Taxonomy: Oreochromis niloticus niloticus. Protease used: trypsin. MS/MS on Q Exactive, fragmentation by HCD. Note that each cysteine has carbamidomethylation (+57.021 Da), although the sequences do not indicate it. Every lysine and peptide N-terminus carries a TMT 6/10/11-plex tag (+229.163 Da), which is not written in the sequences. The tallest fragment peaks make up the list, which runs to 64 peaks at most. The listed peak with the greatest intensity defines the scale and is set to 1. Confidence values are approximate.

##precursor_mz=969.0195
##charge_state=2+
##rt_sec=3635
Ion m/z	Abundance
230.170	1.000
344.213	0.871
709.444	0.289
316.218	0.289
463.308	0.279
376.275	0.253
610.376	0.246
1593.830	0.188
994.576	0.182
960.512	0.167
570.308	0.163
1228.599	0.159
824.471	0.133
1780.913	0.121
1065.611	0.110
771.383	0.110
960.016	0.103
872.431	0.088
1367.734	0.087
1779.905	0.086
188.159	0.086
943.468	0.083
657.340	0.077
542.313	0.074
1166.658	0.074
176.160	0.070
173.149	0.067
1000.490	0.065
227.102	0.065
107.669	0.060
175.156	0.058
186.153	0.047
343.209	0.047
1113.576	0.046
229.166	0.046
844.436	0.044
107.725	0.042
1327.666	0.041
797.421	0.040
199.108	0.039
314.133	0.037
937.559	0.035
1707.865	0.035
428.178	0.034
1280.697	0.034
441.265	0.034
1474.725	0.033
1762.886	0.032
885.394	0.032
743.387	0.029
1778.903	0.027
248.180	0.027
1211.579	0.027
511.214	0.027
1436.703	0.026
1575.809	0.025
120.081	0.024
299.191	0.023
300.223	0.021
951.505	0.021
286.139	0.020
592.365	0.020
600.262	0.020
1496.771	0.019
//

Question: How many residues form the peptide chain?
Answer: Length: 14 residues.

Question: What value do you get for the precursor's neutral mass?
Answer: Multiplying (m/z − 1.00728) by 2 gives a neutral mass of 1936.024 Da.

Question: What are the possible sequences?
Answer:
1. NPESNTAGLDVFSK 0.99

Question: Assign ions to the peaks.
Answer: 120.081 -> imm(F), 199.108 -> internal-PE-CO, 227.102 -> internal-PE, 230.170 -> cleaved tag, 286.139 -> internal-GLD, 314.133 -> internal-PES, 316.218 -> a_1, 344.213 -> b_1, 376.275 -> y_1, 428.178 -> internal-PESN, 441.265 -> b_2, 463.308 -> y_2, 542.313 -> a_3, 570.308 -> b_3, 592.365 -> y_3-H2O, 600.262 -> internal-PESNTA, 610.376 -> y_3, 657.340 -> b_4, 709.444 -> y_4, 743.387 -> a_5, 771.383 -> b_5, 797.421 -> y_13 2+, 824.471 -> y_5, 844.436 -> a_6, 872.431 -> b_6, 937.559 -> y_6, 943.468 -> b_7, 960.016 -> prec-H2O 2+, 960.512 -> prec-NH3 2+, 994.576 -> y_7, 1000.490 -> b_8, 1065.611 -> y_8, 1113.576 -> b_9, 1166.658 -> y_9, 1211.579 -> b_10-NH3, 1228.599 -> b_10, 1280.697 -> y_10, 1327.666 -> b_11, 1367.734 -> y_11, 1474.725 -> b_12, 1496.771 -> y_12, 1575.809 -> y_13-H2O, 1593.830 -> y_13

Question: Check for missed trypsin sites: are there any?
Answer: No, none.

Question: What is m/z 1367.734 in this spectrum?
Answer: m/z 1367.734 = y_11; the last 11 residues (SNTAGLDVFSK), charge 1+.